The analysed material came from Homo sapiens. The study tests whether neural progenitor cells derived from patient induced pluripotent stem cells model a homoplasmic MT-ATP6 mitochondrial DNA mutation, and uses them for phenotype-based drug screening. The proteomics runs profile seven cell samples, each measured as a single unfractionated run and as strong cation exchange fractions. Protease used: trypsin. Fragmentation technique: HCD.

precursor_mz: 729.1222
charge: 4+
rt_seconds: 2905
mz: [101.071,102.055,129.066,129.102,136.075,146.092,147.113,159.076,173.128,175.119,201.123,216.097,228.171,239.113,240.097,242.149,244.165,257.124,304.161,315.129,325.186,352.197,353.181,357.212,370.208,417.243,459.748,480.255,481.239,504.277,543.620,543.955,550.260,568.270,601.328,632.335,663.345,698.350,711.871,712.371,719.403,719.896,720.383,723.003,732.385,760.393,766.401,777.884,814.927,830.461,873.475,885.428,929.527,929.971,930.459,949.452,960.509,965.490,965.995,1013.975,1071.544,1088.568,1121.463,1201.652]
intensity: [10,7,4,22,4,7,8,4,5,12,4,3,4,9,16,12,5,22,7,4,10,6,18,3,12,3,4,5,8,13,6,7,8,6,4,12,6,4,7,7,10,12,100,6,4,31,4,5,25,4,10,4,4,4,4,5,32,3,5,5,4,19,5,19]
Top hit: VKEPSQDTVATEPSEVEGSAANKEVLAK (0.90)
Mods: none | Share of listed intensity explained: 18% | Backbone bonds with an ion: 8 of 27 | Protein's organism: Homo sapiens | Observed mass: 2912.460 Da | Stretches of unproven order: V1-K2, P4-T8, T11-E12, S14-A27
Peak labels: 101.071 [immonium Q]; 102.055 [immonium E]; 129.102 [y1-H2O]; 147.113 [y1]; 201.123 [y2-NH3]; 228.171 [b2]; 357.212 [b3]; 543.620 [y16 3+]; 543.955 [y16 3+ 13C]; 766.401 [y15 2+]; 814.927 [y16 2+]; 885.428 [b8]; 929.971 [y18 2+]; 965.490 [y19 2+]; 965.995 [y19 2+ 13C]